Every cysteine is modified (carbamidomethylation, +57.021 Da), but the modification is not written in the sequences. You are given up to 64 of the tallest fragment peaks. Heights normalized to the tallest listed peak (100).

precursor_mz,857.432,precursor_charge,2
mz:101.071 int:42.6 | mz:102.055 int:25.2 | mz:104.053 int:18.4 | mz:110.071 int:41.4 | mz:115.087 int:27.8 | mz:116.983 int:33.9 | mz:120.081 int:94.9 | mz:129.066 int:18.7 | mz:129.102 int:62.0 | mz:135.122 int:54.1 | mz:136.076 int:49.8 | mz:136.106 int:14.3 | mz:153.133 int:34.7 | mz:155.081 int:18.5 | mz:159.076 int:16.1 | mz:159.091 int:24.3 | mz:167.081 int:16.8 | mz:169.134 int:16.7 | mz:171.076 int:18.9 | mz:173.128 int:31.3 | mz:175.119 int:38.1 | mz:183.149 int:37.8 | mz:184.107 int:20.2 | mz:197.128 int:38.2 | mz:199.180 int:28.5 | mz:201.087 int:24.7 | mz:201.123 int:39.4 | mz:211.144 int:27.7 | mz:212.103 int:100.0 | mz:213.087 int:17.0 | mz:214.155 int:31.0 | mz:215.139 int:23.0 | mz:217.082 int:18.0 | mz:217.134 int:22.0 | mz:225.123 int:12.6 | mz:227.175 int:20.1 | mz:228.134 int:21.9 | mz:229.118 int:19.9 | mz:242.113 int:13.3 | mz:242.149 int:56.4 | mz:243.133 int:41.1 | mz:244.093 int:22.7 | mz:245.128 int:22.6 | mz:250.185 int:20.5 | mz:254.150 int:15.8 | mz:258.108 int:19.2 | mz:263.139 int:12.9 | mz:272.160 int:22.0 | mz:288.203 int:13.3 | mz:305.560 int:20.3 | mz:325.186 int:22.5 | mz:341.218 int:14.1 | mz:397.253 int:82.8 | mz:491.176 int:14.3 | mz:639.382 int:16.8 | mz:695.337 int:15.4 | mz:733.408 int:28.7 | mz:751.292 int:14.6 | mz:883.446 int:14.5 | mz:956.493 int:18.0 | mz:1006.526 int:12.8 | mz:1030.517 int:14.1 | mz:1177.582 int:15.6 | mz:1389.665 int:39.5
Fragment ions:
immonium E 102.055
immonium F 120.081
y1-H2O 135.122
y1-NH3 136.106
y1 153.133
a2 183.149
b2 211.144
b3 325.186
y3 397.253
y5 639.382
y11 2+ 695.337
internal PDFFED 751.292
y7 883.446
y8 1030.517
y9 1177.582
y11 1389.665
Proposed sequence: IPNPDFFEDLEPFK(+6.02), fairly high, 90%
Calculated mass: 1712.8393 Da | Backbone bonds with an ion: 8 of 13 | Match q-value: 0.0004 | Source protein: Calnexin (Canx, P35564) | Species: Mus musculus

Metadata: Organism(s): Mus musculus. Sample details: treatment: pulsed SILAC heavy lysine diet. Enzymatic digestion was performed using trypsin. The method of fragmentation was HCD.